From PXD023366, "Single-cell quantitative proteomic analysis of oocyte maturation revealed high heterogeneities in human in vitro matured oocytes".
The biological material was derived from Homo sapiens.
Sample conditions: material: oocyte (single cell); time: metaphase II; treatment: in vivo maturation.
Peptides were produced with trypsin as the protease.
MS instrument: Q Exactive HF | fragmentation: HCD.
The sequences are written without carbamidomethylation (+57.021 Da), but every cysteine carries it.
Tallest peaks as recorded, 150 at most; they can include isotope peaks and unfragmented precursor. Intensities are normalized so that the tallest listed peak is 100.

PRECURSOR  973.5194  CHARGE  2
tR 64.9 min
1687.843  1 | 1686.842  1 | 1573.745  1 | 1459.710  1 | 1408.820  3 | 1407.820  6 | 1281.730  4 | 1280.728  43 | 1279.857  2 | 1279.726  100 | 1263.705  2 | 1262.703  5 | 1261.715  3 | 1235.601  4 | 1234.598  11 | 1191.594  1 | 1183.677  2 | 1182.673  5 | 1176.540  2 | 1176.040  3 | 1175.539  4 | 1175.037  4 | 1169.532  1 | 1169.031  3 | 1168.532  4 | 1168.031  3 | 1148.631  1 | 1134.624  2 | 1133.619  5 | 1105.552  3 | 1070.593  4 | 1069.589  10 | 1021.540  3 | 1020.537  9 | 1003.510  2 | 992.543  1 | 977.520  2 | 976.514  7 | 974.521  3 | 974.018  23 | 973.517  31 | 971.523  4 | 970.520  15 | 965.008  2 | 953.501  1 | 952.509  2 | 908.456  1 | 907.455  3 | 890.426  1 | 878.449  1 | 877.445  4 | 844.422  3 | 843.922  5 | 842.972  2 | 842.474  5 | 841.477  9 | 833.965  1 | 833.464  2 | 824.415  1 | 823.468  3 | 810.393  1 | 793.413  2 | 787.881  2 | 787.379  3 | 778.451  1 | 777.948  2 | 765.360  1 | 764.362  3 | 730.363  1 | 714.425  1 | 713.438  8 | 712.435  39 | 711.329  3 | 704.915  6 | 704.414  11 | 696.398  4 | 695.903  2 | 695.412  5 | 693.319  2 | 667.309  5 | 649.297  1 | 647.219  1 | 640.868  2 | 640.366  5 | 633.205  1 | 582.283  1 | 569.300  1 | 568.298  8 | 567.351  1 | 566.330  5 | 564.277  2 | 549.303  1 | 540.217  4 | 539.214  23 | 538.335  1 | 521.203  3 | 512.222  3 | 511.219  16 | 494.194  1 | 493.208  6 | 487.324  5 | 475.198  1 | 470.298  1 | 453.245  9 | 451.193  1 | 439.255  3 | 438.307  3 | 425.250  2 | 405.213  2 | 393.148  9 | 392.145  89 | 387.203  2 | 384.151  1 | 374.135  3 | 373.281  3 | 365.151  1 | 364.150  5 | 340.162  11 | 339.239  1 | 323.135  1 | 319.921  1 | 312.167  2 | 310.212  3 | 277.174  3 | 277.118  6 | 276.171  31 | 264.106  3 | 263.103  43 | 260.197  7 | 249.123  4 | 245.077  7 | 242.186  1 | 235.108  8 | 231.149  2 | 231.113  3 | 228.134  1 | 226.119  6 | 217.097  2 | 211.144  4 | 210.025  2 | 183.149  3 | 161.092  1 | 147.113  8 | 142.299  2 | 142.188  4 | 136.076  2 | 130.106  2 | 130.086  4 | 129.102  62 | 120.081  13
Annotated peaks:
147.113,y1
260.197,y2
373.281,y3
487.324,y4
712.435,y6
841.477,y7
970.520,y8
1069.589,y9
1182.673,y10
1279.726,y11
640.366,y11^2
1407.820,y12
704.414,y12^2
777.948,y13^2
263.103,b2
392.145,b3
539.214,b4
667.309,b5
764.362,b6
877.445,b7
976.514,b8
1105.552,b9
1234.598,b10
1459.710,b12
730.363,b12^2
1573.745,b13
787.379,b13^2
1686.842,b14
843.922,b14^2
129.102,y1-18
130.086,y1-17
242.186,y2-18
470.298,y4-17
695.412,y6-17
823.468,y7-18
952.509,y8-18
953.501,y8-17
1261.715,y11-18
1262.703,y11-17
695.903,y12-17^2
833.464,y14-18^2
374.135,b3-18
521.203,b4-18
649.297,b5-18
235.108,a2
364.150,a3
511.219,a4
965.008,p-17^2
973.517,p^2
183.149,internal PL-28
211.144,internal PL
226.119,internal PQ
228.134,internal NL
245.077,internal DE
249.123,internal EF-28
276.171,internal FK
277.118,internal EF
310.212,internal PLV
339.239,internal KPL
340.162,internal PQN
387.203,internal EFK-18
405.213,internal EFK
438.307,internal KPLV
439.255,internal PLVE
453.245,internal PQNL
566.330,internal PQNLI
568.298,internal PLVEE
120.081,imm. F
130.106,y1-18 isotope
264.106,b2 isotope
277.174,internal FK isotope
365.151,a3 isotope
393.148,b3 isotope
512.222,a4 isotope
540.217,b4 isotope
569.300,internal PLVEE isotope
640.868,y11^2 isotope
704.915,y12^2 isotope
713.438,y6 isotope
765.360,b6 isotope
778.451,y13^2 isotope
787.881,b13^2 isotope
833.965,y14-18^2 isotope
842.474,y7 isotope
844.422,b14^2 isotope
878.449,b7 isotope
971.523,y8 isotope
974.018,p^2 isotope
974.521,p^2 2nd isotope
977.520,b8 isotope
1070.593,y9 isotope
1183.677,y10 isotope
1235.601,b10 isotope
1263.705,y11-17 isotope
1280.728,y11 isotope
1281.730,y11 2nd isotope
1408.820,y12 isotope
1687.843,b14 isotope
ID: FDEFKPLVEEPQNLIK
Assignment confidence: 99%
PTMs: none
Elemental formula: C91H140N20O27
Share of listed intensity explained: 88%
Bonds covered: 13 of 15
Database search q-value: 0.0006
Taxon: Homo sapiens
Neutral mass: 1945.024 Da
Specificity: one end was not made by the enzyme